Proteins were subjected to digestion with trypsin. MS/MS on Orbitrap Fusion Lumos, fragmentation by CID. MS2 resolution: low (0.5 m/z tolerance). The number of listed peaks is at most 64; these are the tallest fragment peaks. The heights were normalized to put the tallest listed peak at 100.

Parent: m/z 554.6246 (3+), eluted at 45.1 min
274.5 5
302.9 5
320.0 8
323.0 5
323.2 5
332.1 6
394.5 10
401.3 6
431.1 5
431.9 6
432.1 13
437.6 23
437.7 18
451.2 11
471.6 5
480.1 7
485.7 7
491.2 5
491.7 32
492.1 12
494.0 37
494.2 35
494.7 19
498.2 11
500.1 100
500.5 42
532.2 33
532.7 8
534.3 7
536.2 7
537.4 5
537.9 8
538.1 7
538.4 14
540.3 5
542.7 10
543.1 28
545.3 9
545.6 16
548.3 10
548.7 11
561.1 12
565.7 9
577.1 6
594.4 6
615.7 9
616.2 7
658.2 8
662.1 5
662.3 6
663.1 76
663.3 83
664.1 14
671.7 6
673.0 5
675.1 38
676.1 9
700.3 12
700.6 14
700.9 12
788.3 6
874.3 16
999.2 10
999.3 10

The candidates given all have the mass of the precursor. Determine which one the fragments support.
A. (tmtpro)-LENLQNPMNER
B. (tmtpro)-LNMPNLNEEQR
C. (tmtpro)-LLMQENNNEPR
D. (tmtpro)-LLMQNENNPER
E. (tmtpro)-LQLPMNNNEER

The answer is B, (tmtpro)-LNMPNLNEEQR. Compare the matched b and y ions: 1 for A, 12 for B, 3 for C, 3 for D and 1 for E.

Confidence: high, 99%
Peak annotations: 302.9 is y2 +QR, 432.1 is y3 +E, 561.1 is y4 +E, 675.1 is y5 +N, 788.3 is y6 +L, 394.5 is y6^2, 999.3 is y8 +PN, 500.1 is y8^2, 565.7 is y9^2 +M, 532.2 is b2 +(tmtpro)-LN, 663.3 is b3 +M, 874.3 is b5 +PN, 437.6 is b5^2, 494.0 is b6^2 +L, 615.7 is b8^2 +NE, 543.1 is y4-H2O, 548.7 is parent-H2O^3, 664.1 is b3 isotope, 676.1 is y5 isotope